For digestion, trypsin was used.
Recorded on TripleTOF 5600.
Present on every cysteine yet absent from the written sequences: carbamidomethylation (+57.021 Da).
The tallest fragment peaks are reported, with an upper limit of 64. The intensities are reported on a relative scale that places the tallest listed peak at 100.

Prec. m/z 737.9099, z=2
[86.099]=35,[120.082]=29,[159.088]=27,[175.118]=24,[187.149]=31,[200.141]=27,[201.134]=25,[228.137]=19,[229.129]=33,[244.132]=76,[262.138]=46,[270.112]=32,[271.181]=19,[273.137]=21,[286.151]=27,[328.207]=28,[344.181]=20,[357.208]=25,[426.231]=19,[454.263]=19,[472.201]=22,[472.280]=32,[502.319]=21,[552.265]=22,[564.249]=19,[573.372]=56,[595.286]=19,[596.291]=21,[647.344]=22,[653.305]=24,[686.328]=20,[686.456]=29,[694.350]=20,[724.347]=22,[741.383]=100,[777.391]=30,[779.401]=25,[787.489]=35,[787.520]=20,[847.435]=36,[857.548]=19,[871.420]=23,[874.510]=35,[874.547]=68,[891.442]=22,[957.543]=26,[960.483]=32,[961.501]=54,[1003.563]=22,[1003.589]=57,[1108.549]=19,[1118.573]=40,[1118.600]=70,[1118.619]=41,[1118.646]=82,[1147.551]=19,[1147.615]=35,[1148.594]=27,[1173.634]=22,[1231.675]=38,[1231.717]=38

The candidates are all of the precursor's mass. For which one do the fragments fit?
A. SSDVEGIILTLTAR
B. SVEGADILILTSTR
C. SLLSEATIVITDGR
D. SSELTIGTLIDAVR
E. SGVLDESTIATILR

Candidate E. The number of matched b and y ions is 2 for A, 1 for B, 2 for C, 1 for D and 10 for E.

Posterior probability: 99%
Ions assigned: Imm-L/I at 86.099, y1 at 175.118, b3 at 244.132, y2-NH3 at 271.181, b4 at 357.208, y5 at 573.372, y6 at 686.456, y7 at 787.489, y8 at 874.547, y9 at 1003.589, y10 at 1118.600, y11 at 1231.675